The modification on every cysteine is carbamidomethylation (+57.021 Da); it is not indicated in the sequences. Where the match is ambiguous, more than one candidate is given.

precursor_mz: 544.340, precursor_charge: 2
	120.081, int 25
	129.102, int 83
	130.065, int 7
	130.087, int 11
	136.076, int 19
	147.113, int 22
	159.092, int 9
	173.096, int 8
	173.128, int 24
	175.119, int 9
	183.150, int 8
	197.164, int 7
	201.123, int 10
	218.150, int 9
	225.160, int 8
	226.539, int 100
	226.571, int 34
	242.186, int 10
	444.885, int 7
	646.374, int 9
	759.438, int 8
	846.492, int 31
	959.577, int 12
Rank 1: KLSLVTDIAK, probability 0.99
Mods: none; Calculated mass: 1086.6649 Da; Bond coverage: 5 of 9; Measured neutral mass: 1086.665 Da
Ions assigned:
- 129.102: y1-H2O
- 846.492: y8
- 147.113: y1
- 959.577: y9
- 130.087: y1-NH3
- 242.186: b2
- 201.123: y2-NH3
- 646.374: y6
- 218.150: y2
- 225.160: b2-NH3

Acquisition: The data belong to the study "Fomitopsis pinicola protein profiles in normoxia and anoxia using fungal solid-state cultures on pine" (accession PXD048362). Derived from Fomitopsis pinicola. The protease here was trypsin. Spectra were acquired on Orbitrap Exploris 480.